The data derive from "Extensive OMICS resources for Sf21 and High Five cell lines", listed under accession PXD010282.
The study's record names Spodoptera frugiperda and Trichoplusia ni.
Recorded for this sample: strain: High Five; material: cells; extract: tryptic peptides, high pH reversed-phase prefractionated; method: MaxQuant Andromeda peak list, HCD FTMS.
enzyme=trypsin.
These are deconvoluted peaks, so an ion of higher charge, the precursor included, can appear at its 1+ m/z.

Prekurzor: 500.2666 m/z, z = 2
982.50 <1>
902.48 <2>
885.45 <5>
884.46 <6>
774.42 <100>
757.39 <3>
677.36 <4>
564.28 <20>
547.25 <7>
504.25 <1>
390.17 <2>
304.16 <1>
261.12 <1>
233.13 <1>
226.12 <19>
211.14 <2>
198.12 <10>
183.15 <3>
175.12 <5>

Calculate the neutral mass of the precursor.
First m/z − 1.00728, then × 2: 998.519 Da.

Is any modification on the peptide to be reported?
No reportable modification.

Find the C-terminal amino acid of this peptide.
That is arginine (R).

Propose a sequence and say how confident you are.
PQPLPYER
Assignment confidence: secure

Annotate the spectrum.
y1	175.12
int(PL-CO)	183.15
a2	198.12
int(PL)	211.14
b2	226.12
int(PY-CO)	233.13
int(PY)	261.12
y2	304.16
int(PYE)	390.17
y4-NH3	547.25
y4	564.28
y5	677.36
y6-NH3	757.39
y6	774.42
y7-H2O	884.46
y7-NH3	885.45
y7	902.48

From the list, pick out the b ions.
b2.

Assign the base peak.
The m/z 774.42 peak is y6, meaning the last 6 residues (PLPYER), charge 1+.

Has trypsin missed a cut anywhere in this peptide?
Zero missed sites.